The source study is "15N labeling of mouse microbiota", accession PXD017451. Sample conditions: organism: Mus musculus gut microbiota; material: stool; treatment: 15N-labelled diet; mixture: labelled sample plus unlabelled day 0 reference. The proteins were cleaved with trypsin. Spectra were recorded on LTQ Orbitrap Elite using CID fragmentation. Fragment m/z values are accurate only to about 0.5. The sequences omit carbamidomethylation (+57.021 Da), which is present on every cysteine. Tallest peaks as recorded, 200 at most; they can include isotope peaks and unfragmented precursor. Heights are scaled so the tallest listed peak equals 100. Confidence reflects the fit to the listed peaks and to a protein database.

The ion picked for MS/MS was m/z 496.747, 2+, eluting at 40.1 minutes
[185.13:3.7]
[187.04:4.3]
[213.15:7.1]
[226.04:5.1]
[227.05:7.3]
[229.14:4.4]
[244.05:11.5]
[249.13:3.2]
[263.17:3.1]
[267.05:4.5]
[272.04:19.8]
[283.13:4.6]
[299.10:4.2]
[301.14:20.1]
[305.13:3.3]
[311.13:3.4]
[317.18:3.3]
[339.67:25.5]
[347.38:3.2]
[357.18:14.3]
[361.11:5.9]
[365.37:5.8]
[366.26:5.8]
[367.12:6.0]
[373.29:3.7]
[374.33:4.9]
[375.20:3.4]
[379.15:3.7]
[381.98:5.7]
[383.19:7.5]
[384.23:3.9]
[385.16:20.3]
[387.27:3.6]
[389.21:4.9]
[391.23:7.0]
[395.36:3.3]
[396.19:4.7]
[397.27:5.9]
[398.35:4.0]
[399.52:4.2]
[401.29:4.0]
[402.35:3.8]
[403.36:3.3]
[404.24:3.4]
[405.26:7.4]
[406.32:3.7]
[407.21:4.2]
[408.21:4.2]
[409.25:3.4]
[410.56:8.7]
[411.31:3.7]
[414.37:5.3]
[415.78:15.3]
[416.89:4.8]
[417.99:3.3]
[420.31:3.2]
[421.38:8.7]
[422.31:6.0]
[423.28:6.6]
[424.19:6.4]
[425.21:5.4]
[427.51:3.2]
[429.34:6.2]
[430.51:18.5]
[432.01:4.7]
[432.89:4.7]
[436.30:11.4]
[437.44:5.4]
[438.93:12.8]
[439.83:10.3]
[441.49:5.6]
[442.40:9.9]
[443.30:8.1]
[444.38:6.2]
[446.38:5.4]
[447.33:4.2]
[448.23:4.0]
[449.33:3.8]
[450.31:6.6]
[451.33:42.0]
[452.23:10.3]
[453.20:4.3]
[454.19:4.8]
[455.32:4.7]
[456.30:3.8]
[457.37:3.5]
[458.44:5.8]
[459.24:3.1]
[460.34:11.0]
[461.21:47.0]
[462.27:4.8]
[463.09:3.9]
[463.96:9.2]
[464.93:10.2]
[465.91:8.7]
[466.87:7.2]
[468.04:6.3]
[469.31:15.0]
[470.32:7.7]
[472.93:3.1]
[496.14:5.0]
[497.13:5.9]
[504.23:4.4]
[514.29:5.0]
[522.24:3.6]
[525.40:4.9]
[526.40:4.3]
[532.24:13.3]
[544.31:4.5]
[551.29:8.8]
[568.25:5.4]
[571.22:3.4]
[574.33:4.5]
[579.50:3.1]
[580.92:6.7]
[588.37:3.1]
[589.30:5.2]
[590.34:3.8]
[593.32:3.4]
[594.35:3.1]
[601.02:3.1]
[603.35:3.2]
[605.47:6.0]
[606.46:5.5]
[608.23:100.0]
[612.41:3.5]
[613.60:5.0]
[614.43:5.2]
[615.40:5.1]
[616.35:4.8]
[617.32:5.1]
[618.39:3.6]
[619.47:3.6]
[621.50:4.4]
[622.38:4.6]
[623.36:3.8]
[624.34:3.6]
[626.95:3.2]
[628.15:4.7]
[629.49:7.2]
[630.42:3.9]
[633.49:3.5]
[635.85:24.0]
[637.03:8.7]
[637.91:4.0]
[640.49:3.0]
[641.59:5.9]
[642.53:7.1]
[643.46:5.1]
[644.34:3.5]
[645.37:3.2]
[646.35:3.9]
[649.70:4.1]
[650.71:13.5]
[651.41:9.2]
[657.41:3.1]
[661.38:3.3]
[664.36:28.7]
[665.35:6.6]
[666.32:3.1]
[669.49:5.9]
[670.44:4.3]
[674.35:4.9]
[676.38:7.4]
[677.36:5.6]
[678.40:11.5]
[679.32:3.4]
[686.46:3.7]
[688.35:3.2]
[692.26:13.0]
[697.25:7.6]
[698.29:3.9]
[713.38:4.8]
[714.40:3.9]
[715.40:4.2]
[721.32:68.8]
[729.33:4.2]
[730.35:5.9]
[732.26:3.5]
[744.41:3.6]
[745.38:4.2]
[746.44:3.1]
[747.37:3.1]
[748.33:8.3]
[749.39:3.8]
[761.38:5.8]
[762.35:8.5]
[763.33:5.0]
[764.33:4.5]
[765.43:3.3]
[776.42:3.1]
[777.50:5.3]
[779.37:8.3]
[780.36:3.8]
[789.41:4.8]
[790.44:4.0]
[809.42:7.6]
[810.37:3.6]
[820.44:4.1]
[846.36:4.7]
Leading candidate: N[Deamidated]GVLFCPGK
Probability: 0.98
Monoisotopic mass: 991.4797 Da
Matched intensity: 24%
Bond coverage: 6 of 8
Marked peaks: a3 (244.05); b3 (272.04); y3 (301.14); a4 (357.18); b4 (385.16); y4 (461.21); y4 iso1 (462.27); b5 (532.24); y5 (608.23); b6 (692.26); y6 (721.32); y7 (820.44); b8 (846.36)